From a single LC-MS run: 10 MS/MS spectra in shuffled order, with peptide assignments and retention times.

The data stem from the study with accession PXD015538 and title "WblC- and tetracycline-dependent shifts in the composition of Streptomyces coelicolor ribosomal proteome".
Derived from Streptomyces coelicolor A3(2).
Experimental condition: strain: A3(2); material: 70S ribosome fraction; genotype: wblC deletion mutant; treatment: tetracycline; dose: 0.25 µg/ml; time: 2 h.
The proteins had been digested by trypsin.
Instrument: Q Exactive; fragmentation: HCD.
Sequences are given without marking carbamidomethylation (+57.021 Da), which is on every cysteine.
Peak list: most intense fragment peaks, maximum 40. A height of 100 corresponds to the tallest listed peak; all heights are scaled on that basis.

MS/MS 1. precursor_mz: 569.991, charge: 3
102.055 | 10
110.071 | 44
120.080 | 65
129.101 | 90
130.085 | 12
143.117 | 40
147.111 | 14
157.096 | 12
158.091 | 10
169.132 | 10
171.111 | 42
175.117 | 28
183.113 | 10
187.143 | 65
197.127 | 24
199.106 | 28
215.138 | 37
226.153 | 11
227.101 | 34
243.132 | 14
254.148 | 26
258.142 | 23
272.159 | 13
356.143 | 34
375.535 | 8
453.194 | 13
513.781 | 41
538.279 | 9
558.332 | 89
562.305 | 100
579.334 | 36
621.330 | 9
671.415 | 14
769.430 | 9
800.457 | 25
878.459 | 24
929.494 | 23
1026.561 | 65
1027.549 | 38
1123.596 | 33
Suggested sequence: VGITLTPPEEIPKTGR [confident, 99%]
Fragment assignments:
y10++: 562.305
a2: 129.101
y5: 558.332
y9: 1026.561
IT-CO internal: 187.143
GI internal: 171.111
y9++: 513.781
GI-CO internal: 143.117
IT internal: 215.138
PE internal: 227.101
PEE internal: 356.143
y10: 1123.596
y1: 175.117
TP internal: 199.106
GIT-H2O internal: 254.148
y7: 800.457
IT-H2O internal: 197.127
y8: 929.494
EI internal: 243.132
y6: 671.415
PPEE internal: 453.194
GIT internal: 272.159
b2: 157.096
PK internal: 226.153
y1-NH3: 158.091
imm. E: 102.055
Eluted at 53.7 min

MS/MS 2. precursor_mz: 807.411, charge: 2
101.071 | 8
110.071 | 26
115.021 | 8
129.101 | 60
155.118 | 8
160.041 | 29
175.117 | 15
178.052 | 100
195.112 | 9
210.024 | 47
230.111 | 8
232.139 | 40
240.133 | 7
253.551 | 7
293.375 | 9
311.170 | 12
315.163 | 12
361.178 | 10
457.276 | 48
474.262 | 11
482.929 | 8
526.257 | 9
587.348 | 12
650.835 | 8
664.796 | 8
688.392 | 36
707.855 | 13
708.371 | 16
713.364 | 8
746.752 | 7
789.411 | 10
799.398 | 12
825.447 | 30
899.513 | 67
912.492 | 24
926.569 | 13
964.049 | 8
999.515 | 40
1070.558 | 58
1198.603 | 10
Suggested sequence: KADTQASSHTLLEGR [confident, 99%]
Fragment assignments:
y10: 1070.558
y9: 999.515
y2: 232.139
y6: 688.392
y7: 825.447
imm. H: 110.071
y8: 912.492
y1: 175.117
y13++: 707.855
b3: 315.163
y5: 587.348
y4: 474.262
y3: 361.178
y11: 1198.603
b5-H2O: 526.257
imm. Q: 101.071
Eluted at 16.3 min

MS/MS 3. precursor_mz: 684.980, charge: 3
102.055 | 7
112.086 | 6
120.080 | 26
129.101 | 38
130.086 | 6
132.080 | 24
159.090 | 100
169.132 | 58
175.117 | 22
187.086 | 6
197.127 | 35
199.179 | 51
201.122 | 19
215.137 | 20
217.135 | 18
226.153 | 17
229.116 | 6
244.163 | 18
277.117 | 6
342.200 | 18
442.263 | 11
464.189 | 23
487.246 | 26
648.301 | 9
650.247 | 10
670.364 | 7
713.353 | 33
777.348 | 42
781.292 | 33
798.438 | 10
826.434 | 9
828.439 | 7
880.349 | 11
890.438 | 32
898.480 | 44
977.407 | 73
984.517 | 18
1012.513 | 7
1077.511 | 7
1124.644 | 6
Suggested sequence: RM(ox)TGSVELWPVMADCER [confident, 99%]
Fragment assignments:
imm. W: 159.090
y8: 977.407
b7: 777.348
y6: 781.292
b7-CH4SO: 713.353
b8: 890.438
y3: 464.189
y1: 175.117
VEL internal: 342.200
y7: 880.349
y5: 650.247
b8-CH4SO: 826.434
b6: 648.301
b9-CH4SO: 1012.513
imm. E: 102.055
imm. R-NH3: 112.086
Eluted at 69.2 min

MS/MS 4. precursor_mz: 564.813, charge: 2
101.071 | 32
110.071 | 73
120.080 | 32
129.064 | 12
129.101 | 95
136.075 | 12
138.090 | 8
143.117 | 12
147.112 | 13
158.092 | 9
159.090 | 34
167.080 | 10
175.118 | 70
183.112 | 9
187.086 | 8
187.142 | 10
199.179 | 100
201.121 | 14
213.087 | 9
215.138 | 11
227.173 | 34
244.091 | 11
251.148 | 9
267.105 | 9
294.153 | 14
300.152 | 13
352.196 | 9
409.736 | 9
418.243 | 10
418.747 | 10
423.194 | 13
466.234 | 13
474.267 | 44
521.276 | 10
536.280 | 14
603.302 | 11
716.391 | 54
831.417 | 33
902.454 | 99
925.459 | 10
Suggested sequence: LLADLEAVER [confident, 99%]
Fragment assignments:
a2: 199.179
y8: 902.454
y1: 175.118
y6: 716.391
y4: 474.267
b2: 227.173
y7: 831.417
LAD internal: 300.152
y5: 603.302
y1-NH3: 158.092
Eluted at 55.3 min

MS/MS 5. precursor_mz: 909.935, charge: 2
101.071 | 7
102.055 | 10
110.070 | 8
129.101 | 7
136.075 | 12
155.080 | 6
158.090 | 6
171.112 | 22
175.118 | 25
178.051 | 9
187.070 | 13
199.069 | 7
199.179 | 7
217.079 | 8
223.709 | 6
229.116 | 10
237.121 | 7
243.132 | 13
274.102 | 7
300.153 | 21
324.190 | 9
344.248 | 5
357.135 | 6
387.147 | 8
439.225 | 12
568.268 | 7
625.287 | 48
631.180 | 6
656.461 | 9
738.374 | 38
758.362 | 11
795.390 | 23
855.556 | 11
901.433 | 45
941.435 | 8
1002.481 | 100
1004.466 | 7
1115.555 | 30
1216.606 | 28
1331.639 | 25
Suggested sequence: IGESTDTITYLGEYTR [confident, 99%]
Fragment assignments:
y8: 1002.481
y5: 625.287
y7: 901.433
y6: 738.374
y9: 1115.555
y10: 1216.606
y1: 175.118
y11: 1331.639
b2: 171.112
b3: 300.153
GE internal: 187.070
imm. Y: 136.075
y3: 439.225
imm. E: 102.055
ES internal: 217.079
GES internal: 274.102
ES-H2O internal: 199.069
y4: 568.268
y1-NH3: 158.090
Eluted at 60.1 min

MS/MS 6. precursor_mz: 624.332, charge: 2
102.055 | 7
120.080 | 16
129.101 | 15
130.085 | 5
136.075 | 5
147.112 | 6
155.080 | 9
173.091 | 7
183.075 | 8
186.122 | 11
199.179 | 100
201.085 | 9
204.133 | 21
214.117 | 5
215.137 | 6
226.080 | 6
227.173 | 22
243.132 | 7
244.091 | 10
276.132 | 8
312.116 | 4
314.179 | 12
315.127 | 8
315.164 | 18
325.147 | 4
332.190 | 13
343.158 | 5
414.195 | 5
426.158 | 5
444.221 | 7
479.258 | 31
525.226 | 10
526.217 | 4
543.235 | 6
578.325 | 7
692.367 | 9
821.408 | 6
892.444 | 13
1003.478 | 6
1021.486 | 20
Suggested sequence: LIEAENVFQGK [confident, 99%]
Fragment assignments:
a2: 199.179
y4: 479.258
b2: 227.173
y2: 204.133
y9: 1021.486
y3-NH3: 315.164
imm. F: 120.080
y1-H2O: 129.101
y3: 332.190
y8: 892.444
y3-H2O: 314.179
y2-H2O: 186.122
EN internal: 244.091
y6: 692.367
EA internal: 201.085
EA-H2O internal: 183.075
FQ internal: 276.132
AEN internal: 315.127
IE internal: 243.132
imm. E: 102.055
y5: 578.325
EA-CO internal: 173.091
y7: 821.408
EN-H2O internal: 226.080
y1: 147.112
IE-CO internal: 215.137
y9-H2O: 1003.478
ENV internal: 343.158
NV internal: 214.117
y1-NH3: 130.085
AENV internal: 414.195
ENV-H2O internal: 325.147
Eluted at 49.5 min

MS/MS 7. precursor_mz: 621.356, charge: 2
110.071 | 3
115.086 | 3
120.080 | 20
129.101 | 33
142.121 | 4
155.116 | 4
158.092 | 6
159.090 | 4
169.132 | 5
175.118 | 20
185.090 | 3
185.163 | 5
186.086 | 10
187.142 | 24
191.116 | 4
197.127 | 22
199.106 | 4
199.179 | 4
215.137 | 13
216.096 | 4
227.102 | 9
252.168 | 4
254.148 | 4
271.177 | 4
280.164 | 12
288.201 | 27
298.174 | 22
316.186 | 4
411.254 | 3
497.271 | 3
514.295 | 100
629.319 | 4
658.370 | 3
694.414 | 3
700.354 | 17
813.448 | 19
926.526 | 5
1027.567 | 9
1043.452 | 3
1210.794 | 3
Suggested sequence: ITTLLADPELR [confident, 99%]
Fragment assignments:
y4: 514.295
y2: 288.201
a2: 187.142
b2-H2O: 197.127
b3-H2O: 298.174
y1: 175.118
y7: 813.448
y6: 700.354
b2: 215.137
y9: 1027.567
PE internal: 227.102
y1-NH3: 158.092
y8: 926.526
y2-NH3: 271.177
y5: 629.319
PE-CO internal: 199.106
b3: 316.186
y4-NH3: 497.271
b4-H2O: 411.254
Eluted at 63.3 min

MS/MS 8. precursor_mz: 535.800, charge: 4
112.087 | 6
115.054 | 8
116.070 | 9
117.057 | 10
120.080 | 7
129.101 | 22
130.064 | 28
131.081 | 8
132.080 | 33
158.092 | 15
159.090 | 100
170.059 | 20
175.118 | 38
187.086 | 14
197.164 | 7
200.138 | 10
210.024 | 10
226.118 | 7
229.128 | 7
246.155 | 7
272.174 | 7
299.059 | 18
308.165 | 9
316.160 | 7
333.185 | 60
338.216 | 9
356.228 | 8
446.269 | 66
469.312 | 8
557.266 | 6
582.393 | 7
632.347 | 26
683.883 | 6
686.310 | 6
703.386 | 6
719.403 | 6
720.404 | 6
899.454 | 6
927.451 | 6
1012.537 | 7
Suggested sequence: KNLLLVVDRADEAAWLSAR [confident, 99%]
Fragment assignments:
imm. W: 159.090
y4: 446.269
y3: 333.185
y1: 175.118
y5: 632.347
y1-NH3: 158.092
y5-NH3++: 308.165
b3-H2O: 338.216
b4: 469.312
b3: 356.228
y2: 246.155
b2-NH3: 226.118
y3-NH3: 316.160
b5: 582.393
y2-NH3: 229.128
imm. R-NH3: 112.087
y6: 703.386
b12++: 683.883
b13++: 719.403
Eluted at 79.7 min

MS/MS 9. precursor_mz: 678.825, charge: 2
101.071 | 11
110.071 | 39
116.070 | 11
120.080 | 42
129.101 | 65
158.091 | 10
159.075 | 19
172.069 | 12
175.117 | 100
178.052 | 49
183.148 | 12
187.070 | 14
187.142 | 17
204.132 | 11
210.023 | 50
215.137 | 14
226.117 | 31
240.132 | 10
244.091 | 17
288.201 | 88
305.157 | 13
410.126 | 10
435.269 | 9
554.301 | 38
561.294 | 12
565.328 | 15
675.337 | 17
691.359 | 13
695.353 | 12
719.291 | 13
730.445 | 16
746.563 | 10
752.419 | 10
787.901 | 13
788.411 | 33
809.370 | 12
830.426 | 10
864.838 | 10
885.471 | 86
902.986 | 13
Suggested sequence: DANGNPINSADIR [confident, 98%]
Fragment assignments:
y1: 175.117
y2: 288.201
y8: 885.471
y7: 788.411
a2: 159.075
y6: 675.337
b2: 187.070
y5: 561.294
y1-NH3: 158.091
Eluted at 27.3 min

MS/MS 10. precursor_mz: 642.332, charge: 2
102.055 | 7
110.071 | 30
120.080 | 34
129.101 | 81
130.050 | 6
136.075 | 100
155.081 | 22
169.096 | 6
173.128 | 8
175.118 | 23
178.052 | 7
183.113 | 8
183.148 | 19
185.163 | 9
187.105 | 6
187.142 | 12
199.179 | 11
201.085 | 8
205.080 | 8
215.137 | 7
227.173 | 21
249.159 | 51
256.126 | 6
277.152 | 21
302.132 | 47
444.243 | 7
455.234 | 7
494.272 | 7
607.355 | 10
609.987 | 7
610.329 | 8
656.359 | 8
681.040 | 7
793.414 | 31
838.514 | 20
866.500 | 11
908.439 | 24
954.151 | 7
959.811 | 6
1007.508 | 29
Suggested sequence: LYVDGELVGYR [confident, 99%]
Fragment assignments:
imm. Y: 136.075
a2: 249.159
y7: 793.414
y9: 1007.508
y8: 908.439
y1: 175.118
b2: 277.152
y5: 607.355
y4: 494.272
imm. E: 102.055
Eluted at 53.4 min